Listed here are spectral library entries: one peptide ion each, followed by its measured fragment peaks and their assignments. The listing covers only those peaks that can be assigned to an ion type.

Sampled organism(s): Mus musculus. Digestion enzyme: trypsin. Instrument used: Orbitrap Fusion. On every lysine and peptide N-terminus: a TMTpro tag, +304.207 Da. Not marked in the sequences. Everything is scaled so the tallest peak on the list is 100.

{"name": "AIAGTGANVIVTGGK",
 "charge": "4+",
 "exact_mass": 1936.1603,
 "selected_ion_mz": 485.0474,
 "mz_array": [141.066,159.077,226.164,243.109,254.675,305.215,342.178,348.257,376.253,451.321,461.343,489.337,508.343,560.374,565.365,617.396,666.413,718.442,747.470,765.480,775.465,846.503,942.535,960.545],
 "intensity_array": [8,15,17,16,8,20,9,12,100,33,9,90,48,57,74,26,43,11,7,16,12,11,10,19],
 "ann": ["int GT-H2O","int GT","y1++","int GAN","y2++","intact tag","int GANV","a1","b1","y1","a2","b2","y2","b3","y3","b4","y4","b5","y5-H2O","y5","b6","b7","b8-H2O","b8"]}
Estimated confidence: 0.99